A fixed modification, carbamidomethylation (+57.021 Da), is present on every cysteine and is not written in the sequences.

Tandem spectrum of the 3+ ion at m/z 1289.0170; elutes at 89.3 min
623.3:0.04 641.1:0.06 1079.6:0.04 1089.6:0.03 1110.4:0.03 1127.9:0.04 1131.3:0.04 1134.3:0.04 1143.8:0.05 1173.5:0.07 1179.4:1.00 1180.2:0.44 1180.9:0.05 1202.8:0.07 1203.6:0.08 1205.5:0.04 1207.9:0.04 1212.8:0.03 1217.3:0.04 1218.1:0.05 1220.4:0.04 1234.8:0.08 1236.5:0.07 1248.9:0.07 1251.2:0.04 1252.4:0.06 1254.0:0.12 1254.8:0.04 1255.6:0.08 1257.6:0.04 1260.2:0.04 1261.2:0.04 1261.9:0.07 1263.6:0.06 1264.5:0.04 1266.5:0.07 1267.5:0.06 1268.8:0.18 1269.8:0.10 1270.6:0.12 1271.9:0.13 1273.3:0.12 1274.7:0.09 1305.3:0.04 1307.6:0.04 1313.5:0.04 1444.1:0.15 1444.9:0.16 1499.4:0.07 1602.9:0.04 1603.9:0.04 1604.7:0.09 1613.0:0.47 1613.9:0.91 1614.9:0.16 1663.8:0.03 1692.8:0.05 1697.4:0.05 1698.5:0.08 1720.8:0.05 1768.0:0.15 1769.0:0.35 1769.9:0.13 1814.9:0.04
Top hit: TSAAPGGVPLQPQDLEFTKLPN[+0.9840]GLVIASLENYAPLSR (prob. 35%)
Neutral mass: 3864.029 Da
Marked peaks: 1602.9 (y_15) | 1814.9 (y_17) | 1444.1 (y_26 2+) | 1613.0 (y_29 2+) | 1768.0 (y_33 2+) | 1179.4 (y_33 3+) | 1697.4 (b_33 2+) | 1203.6 (y_11-NH3) | 1604.7 (y_29-NH3 2+) | 623.3 (b_8-H2O) | 1603.9 (y_15 isotope)

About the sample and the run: Digestion enzyme: trypsin. The spectra were recorded with CID fragmentation. Fragment tolerance: 0.5 m/z.